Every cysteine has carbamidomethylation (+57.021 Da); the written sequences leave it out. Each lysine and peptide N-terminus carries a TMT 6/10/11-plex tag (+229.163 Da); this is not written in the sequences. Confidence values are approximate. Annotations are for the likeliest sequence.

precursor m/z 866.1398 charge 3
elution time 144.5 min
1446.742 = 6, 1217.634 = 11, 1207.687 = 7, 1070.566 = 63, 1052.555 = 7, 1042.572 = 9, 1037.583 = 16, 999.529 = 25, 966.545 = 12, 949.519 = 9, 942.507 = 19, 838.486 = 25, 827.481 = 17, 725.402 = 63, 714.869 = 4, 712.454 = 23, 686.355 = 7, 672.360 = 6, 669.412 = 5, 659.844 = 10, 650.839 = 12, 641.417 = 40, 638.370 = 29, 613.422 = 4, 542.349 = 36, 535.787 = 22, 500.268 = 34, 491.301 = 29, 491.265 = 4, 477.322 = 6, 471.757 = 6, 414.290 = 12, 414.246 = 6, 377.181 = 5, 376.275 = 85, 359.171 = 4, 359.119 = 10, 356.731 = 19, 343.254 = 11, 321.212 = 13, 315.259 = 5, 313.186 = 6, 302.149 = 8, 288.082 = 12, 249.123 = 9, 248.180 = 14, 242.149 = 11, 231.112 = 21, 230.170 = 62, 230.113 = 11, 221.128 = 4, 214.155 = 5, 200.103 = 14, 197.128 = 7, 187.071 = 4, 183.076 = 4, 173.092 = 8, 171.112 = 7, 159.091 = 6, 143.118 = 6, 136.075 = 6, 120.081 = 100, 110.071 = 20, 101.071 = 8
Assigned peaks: 376.28 [y1] | 491.30 [y2] | 638.37 [y3] | 725.40 [y4] | 838.49 [y5] | 966.55 [y6] | 1037.58 [y7] | 1207.69 [y9] | 343.25 [b1] | 414.29 [b2] | 542.35 [b3] | 641.42 [b4] | 712.45 [b5] | 827.48 [b6] | 942.51 [b7] | 999.53 [b8] | 1070.57 [b9] | 1217.63 [b10] | 1446.74 [b13] | 949.52 [y6-NH3] | 1052.56 [b9-H2O] | 315.26 [a1] | 613.42 [a4] | 1042.57 [a9] | 143.12 [VA-CO internal] | 171.11 [VA internal] | 173.09 [TA internal] | 187.07 [AD internal] | 200.10 [AQ internal] | 214.16 [QL-CO internal] | 221.13 [FT-CO internal] | 230.11 [TAG internal] | 231.11 [FT-H2O internal] | 242.15 [QL internal] | 249.12 [FT internal] | 288.08 [DDG internal] | 313.19 [LAQ internal] | 359.12 [ADDG internal] | 377.18 [GAFT internal] | 101.07 [imm(Q)] | 120.08 [imm(F)] | 230.17 [cleaved tag]
Plausible peptides:
  LAQVADDGAFTAGLAQLSFDK (near certain)
Modified residues: only the fixed ones; Formula: C111[13C]8H188N26[15N]2O36; Monoisotopic mass: 2595.3950 Da; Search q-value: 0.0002; Observed mass: 2595.398 Da

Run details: Origin (species): Mus musculus. Experimental condition: material: primary lung fibroblasts; tmt channels: control, hypoosmotic, hyperosmotic, low temperature, high temperature (duplicates) mixed in one run. The peptides come from proteins digested with trypsin. Fragment spectra were generated by HCD and measured on Q Exactive.